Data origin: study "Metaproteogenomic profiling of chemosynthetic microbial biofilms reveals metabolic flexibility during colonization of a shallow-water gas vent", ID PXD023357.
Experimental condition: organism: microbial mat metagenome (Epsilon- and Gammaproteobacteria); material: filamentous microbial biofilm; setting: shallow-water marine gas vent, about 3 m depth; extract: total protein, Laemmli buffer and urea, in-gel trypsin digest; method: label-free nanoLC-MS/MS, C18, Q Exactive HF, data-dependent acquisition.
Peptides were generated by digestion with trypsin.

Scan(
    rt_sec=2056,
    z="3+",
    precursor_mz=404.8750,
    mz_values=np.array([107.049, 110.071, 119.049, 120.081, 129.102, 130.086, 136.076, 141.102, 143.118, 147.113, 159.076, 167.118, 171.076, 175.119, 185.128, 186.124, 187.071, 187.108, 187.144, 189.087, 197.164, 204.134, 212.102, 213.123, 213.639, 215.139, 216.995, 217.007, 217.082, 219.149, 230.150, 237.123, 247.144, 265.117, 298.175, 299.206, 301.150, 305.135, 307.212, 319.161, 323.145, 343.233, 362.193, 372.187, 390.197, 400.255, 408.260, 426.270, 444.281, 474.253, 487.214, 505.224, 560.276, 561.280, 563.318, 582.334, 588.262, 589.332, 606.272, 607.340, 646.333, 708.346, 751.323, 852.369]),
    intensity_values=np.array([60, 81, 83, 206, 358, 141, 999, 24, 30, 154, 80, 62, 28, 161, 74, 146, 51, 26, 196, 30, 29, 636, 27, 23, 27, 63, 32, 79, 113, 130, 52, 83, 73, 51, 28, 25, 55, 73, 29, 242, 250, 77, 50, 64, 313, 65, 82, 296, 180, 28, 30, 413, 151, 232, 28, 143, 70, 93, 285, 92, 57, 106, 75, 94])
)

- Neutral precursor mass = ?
  Computed: 1211.603 Da. Method: (m/z − 1.00728) × 3.

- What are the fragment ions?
  147.113 y1 +K, 204.134 y2 +G, 390.197 y4 +GE, 505.224 y5 +D, 606.272 y6 +T, 230.150 b2 +KT, 343.233 b3 +I, 444.281 b4 +T, 607.340 b5 +Y, 129.102 y1-H2O, 130.086 y1-NH3, 186.124 y2-H2O, 187.108 y2-NH3, 372.187 y4-H2O, 487.214 y5-H2O, 588.262 y6-H2O, 751.323 y7-H2O, 852.369 y8-H2O, 213.123 b2-NH3, 426.270 b4-H2O, 213.639 b4-H2O 2+, 589.332 b5-H2O, 159.076 internal GE-CO, 187.071 internal GE, 187.144 internal TI-CO, 189.087 internal TD-CO, 215.139 internal TI, 217.082 internal TD, 237.123 internal TY-CO, 265.117 internal TY, 136.076 immonium Y

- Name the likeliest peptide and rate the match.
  {"KTITYTDGEGK": "almost certain, 99%"}

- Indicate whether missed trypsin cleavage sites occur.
  Yes; the enzyme missed 1, after K1.

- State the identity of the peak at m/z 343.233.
  The ion b3 accounts for m/z 343.233: the first 3 residues (KTI), charge 1+.

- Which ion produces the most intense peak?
  m/z: 136.076 | Ion: immonium Y | Description: the immonium ion of tyrosine